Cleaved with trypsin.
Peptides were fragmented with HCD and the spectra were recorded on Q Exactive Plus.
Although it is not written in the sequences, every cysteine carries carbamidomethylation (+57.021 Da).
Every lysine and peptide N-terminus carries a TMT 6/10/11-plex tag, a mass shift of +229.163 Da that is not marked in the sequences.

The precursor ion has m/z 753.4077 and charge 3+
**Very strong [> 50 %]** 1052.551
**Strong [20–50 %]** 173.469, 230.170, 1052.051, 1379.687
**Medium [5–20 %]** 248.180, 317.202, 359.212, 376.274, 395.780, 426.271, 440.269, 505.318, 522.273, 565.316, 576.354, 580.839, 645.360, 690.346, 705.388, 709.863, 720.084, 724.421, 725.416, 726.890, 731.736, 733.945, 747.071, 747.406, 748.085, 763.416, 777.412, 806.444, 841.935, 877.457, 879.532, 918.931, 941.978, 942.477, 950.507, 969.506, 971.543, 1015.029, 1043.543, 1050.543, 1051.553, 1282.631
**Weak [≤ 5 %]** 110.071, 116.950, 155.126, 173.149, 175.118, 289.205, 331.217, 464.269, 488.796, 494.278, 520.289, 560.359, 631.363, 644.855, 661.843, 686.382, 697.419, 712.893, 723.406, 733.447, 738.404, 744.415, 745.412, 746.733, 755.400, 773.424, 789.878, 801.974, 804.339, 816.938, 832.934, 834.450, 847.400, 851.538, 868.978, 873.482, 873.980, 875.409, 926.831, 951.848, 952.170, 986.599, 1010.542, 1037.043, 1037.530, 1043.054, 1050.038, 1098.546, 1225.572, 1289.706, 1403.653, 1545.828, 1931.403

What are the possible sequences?
EYKPPSEYTEAEK (0.99)

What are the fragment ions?
230.170: tag ion | 331.217: a1 | 359.212: b1 | 376.274: y1 | 440.269: b3^2+ | 488.796: b4^2+ | 494.278: a2 | 505.318: y2 | 522.273: b2 | 576.354: y3 | 580.839: b6^2+ | 645.360: b7^2+ | 690.346: y10^2+ | 726.890: b8^2+ | 747.406: prec-H2O^3+ | 777.412: b9^2+ | 806.444: y5 | 832.934: b10-H2O^2+ | 841.935: b10^2+ | 851.538: a3 | 868.978: y11^2+ | 877.457: b11^2+ | 879.532: b3 | 941.978: b12^2+ | 942.477: b12^2+ isotope | 950.507: y12^2+ | 969.506: y6 | 1098.546: y7 | 1282.631: y9 | 1289.706: b7 | 1379.687: y10